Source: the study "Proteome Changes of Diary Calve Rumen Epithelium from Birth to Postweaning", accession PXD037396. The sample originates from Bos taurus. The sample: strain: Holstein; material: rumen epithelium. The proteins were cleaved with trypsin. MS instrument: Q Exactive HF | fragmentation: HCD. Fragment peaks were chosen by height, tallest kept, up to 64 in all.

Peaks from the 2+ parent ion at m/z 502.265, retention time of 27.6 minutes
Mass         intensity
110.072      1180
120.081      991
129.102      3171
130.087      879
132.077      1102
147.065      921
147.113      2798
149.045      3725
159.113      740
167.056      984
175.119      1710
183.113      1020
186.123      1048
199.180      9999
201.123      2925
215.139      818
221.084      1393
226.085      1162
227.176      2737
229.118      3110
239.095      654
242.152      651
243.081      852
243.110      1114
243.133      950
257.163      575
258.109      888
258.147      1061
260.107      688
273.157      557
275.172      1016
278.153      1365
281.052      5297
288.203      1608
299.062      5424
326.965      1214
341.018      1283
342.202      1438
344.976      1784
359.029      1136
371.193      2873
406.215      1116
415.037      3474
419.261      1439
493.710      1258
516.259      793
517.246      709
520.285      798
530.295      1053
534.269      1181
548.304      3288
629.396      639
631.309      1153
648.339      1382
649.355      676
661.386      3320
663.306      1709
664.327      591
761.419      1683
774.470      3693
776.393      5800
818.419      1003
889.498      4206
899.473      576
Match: NQLQEIMK - probable
PTMs: none | Theoretical neutral mass: 1002.5168 Da | Explained intensity: 17% | Measured neutral mass: 1002.515 Da | Order taken from the database: E5-I6
Assignments: 129.102 -> y1-H2O, 130.087 -> y1-NH3, 147.113 -> y1, 226.085 -> b2-NH3, 243.110 -> b2, 278.153 -> y2, 520.285 -> y4, 631.309 -> y5-NH3, 648.339 -> y5, 761.419 -> y6, 889.498 -> y7